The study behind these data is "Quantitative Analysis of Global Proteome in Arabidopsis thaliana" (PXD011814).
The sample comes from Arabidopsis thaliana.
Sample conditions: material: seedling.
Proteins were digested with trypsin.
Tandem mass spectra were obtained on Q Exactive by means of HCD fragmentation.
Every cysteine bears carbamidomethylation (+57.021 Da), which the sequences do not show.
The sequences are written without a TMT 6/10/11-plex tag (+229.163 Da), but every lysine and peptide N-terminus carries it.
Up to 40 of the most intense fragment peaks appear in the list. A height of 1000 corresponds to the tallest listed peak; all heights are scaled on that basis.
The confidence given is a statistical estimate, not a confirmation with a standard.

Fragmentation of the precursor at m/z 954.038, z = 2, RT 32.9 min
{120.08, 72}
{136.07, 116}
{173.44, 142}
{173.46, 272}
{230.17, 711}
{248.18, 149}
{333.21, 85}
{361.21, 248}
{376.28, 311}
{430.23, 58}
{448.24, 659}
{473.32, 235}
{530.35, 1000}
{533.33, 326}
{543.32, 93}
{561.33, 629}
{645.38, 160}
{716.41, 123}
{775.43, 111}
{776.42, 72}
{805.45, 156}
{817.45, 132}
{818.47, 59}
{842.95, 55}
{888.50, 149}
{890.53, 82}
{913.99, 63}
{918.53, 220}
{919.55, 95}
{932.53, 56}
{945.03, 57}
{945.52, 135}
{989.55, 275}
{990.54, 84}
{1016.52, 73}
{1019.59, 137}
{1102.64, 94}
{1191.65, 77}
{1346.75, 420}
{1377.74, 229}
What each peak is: 376.28 [y1 +K], 473.32 [y2 +P], 530.35 [y3 +G], 645.38 [y4 +D], 716.41 [y5 +A], 817.45 [y6 +T], 888.50 [y7 +A], 989.55 [y8 +T], 1102.64 [y9 +I], 1346.75 [y11 +PF], 361.21 [b1 +M], 448.24 [b2 +S], 561.33 [b3 +L], 805.45 [b5 +PF], 918.53 [b6 +I], 1019.59 [b7 +T], 1191.65 [b9 +AT], 1377.74 [b11 +AD], 430.23 [b2-H2O], 543.32 [b3-H2O], 333.21 [a1], 533.33 [a3], 890.53 [a6], 945.03 [prec-H2O++], 945.52 [prec-NH3++], 120.08 [immonium F], 230.17 [tag ion]
Top candidate: MSLPFITATADGPK (prob. 99%)
Elemental formula: C81[13C]8H145N17[15N]2O24S
Backbone bonds with an ion: 12 of 13
Measured neutral mass: 1906.061 Da
Cleavage: one end was not made by the enzyme
Order not shown by the fragments: P4-F5